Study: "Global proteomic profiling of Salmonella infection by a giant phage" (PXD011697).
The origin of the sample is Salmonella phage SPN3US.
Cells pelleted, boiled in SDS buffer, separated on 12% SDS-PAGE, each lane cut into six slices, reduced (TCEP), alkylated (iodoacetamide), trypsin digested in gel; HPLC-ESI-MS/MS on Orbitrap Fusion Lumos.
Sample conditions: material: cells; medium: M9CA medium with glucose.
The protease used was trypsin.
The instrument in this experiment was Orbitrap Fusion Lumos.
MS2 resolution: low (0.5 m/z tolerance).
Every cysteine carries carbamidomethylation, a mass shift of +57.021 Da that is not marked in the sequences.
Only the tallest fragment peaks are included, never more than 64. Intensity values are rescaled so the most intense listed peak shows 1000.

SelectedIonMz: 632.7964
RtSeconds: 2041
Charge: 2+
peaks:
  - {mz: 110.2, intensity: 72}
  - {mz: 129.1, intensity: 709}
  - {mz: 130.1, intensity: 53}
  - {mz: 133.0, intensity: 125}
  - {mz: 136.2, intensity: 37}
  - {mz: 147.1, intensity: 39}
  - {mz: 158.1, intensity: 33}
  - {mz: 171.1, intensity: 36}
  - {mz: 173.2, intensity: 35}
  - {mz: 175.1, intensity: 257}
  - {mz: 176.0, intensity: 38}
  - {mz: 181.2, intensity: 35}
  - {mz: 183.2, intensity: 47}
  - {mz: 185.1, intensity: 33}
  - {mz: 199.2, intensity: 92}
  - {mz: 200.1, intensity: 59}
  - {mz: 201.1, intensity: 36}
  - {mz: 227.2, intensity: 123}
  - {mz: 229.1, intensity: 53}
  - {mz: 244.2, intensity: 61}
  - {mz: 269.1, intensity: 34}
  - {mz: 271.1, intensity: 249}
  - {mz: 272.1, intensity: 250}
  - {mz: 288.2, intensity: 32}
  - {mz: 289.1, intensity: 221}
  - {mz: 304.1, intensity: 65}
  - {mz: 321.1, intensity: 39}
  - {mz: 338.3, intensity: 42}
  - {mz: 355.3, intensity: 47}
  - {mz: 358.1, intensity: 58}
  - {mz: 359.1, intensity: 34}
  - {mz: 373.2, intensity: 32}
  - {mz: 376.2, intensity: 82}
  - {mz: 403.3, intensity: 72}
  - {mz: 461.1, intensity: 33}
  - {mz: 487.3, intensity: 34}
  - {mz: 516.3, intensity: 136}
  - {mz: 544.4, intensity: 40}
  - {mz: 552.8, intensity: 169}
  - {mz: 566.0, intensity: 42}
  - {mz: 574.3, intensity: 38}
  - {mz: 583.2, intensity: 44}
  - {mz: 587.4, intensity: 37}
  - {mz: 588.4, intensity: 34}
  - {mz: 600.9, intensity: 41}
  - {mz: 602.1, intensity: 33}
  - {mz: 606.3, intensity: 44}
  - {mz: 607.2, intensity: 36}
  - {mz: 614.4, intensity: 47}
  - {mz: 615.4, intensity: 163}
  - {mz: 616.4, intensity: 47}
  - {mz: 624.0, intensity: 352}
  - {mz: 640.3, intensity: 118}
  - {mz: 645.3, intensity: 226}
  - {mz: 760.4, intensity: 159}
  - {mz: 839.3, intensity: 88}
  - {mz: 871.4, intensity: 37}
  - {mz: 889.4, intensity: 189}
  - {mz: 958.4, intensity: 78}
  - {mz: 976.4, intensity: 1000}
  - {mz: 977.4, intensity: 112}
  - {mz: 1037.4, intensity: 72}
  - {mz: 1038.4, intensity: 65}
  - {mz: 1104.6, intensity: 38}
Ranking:
1) CKSEDELVER [0.99]
Modifications: only the fixed ones
Theoretical neutral mass: 1263.5765 Da
Intensity explained: 58%
Order taken from the database: none
Fragment annotation:
| m/z | ion |
|---|---|
| 133.0 | a1 |
| 158.1 | y1-NH3 |
| 175.1 | y1 |
| 271.1 | b2-H2O |
| 272.1 | b2-NH3 |
| 289.1 | b2 |
| 304.1 | y2 |
| 358.1 | b3-H2O |
| 376.2 | b3 |
| 403.3 | y3 |
| 516.3 | y4 |
| 552.8 | y9++ |
| 624.0 | p-H2O++ |
| 645.3 | y5 |
| 760.4 | y6 |
| 871.4 | y7-H2O |
| 889.4 | y7 |
| 958.4 | y8-H2O |
| 976.4 | y8 |
| 977.4 | y8 13C |
| 1104.6 | y9 |